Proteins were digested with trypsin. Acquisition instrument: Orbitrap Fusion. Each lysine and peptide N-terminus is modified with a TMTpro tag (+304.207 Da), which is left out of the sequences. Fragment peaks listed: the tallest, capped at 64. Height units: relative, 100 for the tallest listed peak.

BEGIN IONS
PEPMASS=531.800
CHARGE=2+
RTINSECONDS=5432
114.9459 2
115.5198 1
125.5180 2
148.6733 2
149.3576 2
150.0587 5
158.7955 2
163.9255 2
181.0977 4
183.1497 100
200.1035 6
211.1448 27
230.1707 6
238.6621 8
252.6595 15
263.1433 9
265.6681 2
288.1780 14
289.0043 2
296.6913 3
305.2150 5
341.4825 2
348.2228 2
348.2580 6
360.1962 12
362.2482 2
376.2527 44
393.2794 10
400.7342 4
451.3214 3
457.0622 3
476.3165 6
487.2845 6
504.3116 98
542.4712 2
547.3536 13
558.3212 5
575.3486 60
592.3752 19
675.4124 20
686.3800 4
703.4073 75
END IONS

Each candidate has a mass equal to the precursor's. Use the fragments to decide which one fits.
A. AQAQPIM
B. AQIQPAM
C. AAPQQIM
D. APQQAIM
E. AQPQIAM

A, which is AQAQPIM.

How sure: 0.99
Peak identities: int PI-CO at 183.1497, b2 at 504.3116, b4 at 703.4073, b3 at 575.3486, b1 at 376.2527, int PI at 211.1448, a4 at 675.4124, a3 at 547.3536, y3 at 360.1962, y2 at 263.1433, int QA at 200.1035, b2-NH3 at 487.2845, a1 at 348.2580, a2 at 476.3165, b3-NH3 at 558.3212, y1 at 150.0587, whole tag at 305.2150, b4-NH3 at 686.3800